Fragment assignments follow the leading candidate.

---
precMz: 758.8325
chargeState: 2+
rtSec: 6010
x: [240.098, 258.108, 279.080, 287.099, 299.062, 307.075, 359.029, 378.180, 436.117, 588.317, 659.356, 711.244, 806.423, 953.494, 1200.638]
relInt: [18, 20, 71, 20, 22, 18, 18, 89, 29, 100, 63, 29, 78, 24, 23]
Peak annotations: 378.180 -> y3 +C[Carbamidomethyl]AK | 588.317 -> y5 +PI | 659.356 -> y6 +A | 806.423 -> y7 +F | 953.494 -> y8 +F | 307.075 -> b2 +C[Pyro-carbamidomethyl]Y | 436.117 -> b3 +E | 711.244 -> b5 +QF | 279.080 -> a2 | 240.098 -> internal-EQ-H2O | 258.108 -> internal-EQ
Ranking:
1. C[Pyro-carbamidomethyl]YEQFFAPIC[Carbamidomethyl]AK - 75%

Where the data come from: The material is from Mus musculus. Experimental condition: material: soleus muscle fiber sarcoplasm, laser-microdissected; extract: tryptic digest. Digestion protease: trypsin. Acquired on Q Exactive.